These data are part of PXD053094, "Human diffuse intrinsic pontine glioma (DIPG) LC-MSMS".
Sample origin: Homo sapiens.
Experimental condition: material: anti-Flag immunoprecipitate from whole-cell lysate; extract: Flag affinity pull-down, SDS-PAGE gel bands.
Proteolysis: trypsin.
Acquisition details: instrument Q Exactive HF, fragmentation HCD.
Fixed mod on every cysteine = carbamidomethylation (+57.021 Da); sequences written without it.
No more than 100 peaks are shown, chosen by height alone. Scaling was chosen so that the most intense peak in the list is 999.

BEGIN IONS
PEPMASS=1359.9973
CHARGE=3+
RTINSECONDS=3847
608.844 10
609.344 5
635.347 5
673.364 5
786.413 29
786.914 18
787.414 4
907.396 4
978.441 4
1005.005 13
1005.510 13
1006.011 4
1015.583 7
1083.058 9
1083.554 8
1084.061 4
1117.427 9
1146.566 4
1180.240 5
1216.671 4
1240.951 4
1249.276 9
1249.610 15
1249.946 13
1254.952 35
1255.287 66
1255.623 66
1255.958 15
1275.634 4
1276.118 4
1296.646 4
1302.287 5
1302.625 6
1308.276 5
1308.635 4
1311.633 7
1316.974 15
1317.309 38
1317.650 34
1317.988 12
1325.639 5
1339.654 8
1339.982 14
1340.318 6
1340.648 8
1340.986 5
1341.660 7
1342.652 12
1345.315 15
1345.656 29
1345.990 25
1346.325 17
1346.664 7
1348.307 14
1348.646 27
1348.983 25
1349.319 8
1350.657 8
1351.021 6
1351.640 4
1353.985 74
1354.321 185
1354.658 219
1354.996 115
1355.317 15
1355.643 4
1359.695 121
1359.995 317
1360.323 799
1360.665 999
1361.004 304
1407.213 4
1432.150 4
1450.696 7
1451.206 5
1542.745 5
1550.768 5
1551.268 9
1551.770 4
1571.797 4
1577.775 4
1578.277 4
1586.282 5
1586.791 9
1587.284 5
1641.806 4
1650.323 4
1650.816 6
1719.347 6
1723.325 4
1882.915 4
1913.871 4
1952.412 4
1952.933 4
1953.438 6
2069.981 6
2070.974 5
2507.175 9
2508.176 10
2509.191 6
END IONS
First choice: EWPQTHQASISYTGPTERPPNEPEETPVQRPSLYR, probability 0.99
PTMs: none
Molecular formula: C179H269N51O59
Calculated mass: 4076.9617 Da
Intensity explained: 87%
Bonds covered: 15 of 34
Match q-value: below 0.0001
From protein: Acylglycerol kinase, mitochondrial (AGK, Q53H12)
Precursor neutral mass: 4076.970 Da
Order taken from the database: P3-H6, S9-I10, T13-E17, P19-E22, P23-E24, T26-R30, P31-Y34
Peak annotations: 635.347 y5 | 1216.671 y10 | 608.844 y10(2+) | 673.364 y11(2+) +E | 1571.797 y13 +PE | 786.413 y13(2+) | 1005.005 y17(2+) | 1083.058 y18(2+) +R | 1325.639 y23(2+) | 1407.213 y24(2+) +Y | 1450.696 y25(2+) +S | 1550.768 y27(2+) +SI | 1586.282 y28(2+) +A | 1650.323 y29(2+) +Q | 1254.952 y33(3+) | 1316.974 y34(3+) +W | 907.396 b7 | 978.441 b8 +A | 1913.871 b17 | 2069.981 b18 +R | 2507.175 b22 | 1952.412 b34(2+) | 1577.775 y28-NH3(2+) | 1641.806 y29-NH3(2+) | 1353.985 prec-H2O(3+) | 1359.995 prec(3+) | 609.344 y10(2+)+i | 786.914 y13(2+)+i | 787.414 y13(2+)+2i | 1005.510 y17(2+)+i | 1006.011 y17(2+)+2i | 1083.554 y18(2+)+i | 1084.061 y18(2+)+2i | 1255.287 y33(3+)+i | 1255.623 y33(3+)+2i | 1255.958 y33(3+)+3i | 1317.309 y34(3+)+i | 1317.650 y34(3+)+2i | 1317.988 y34(3+)+3i | 1354.321 prec-H2O(3+)+i | 1354.658 prec-H2O(3+)+2i | 1354.996 prec-H2O(3+)+3i | 1360.323 prec(3+)+i | 1360.665 prec(3+)+2i | 1361.004 prec(3+)+3i | 1451.206 y25(2+)+i | 1551.268 y27(2+)+i | 1551.770 y27(2+)+2i | 1578.277 y28-NH3(2+)+i | 1586.791 y28(2+)+i | 1587.284 y28(2+)+2i | 1650.816 y29(2+)+i | 2070.974 b18+i | 2508.176 b22+i | 2509.191 b22+2i